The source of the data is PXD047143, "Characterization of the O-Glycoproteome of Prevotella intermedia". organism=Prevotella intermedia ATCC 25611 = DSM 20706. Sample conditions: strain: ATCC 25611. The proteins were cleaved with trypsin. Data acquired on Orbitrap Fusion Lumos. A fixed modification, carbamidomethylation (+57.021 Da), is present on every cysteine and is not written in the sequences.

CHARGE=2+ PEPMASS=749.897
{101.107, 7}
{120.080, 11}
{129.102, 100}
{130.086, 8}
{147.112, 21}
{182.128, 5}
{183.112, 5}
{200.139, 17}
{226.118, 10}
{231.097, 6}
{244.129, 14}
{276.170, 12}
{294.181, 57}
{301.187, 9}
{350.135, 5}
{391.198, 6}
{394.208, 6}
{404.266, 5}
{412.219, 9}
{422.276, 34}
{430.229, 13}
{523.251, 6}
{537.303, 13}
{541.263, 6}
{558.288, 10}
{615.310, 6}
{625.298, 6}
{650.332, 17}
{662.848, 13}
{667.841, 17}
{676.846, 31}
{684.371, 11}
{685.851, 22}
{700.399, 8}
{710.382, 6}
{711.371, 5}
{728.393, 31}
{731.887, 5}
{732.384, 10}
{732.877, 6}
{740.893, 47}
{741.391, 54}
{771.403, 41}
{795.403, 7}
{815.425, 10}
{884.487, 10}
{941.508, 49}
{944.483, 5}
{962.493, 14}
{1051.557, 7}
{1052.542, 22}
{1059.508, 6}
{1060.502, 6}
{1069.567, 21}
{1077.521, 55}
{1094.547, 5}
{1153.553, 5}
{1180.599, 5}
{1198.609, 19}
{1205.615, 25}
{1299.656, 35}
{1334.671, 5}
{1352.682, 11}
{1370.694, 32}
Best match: KATEQGISFDKFK (near certain)
Mods: none; Molecular formula: C68H107N17O21; Monoisotopic mass: 1497.7827 Da; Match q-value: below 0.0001; Stretches of unproven order: none
Explained peaks: y1 (147.112), y2 (294.181), y3 (422.276), y4 (537.303), y5 (684.371), y6 (771.403), y7 (884.487), y8 (941.508), y9 (1069.567), y10 (1198.609), y11 (1299.656), y11++ (650.332), y12 (1370.694), y12++ (685.851), b2 (200.139), b3 (301.187), b4 (430.229), b5 (558.288), b6 (615.310), b7 (728.393), b8 (815.425), b9 (962.493), b10 (1077.521), b11 (1205.615), b12 (1352.682), b12++ (676.846), y1-H2O (129.102), y1-NH3 (130.086), y2-H2O (276.170), y3-H2O (404.266), y9-H2O (1051.557), y9-NH3 (1052.542), y10-H2O (1180.599), b2-H2O (182.128), b2-NH3 (183.112), b4-H2O (412.219), b5-NH3 (541.263), b7-H2O (710.382), b7-NH3 (711.371), b9-H2O (944.483), b10-H2O (1059.508), b10-NH3 (1060.502), b12-H2O (1334.671), b12-H2O++ (667.841), a1 (101.107), a7 (700.399), parent-H2O++ (740.893), parent-NH3++ (741.391), int(TE) (231.097), int(DK) (244.129), int(SFD) (350.135), int(FDK) (391.198), Imm-F (120.080)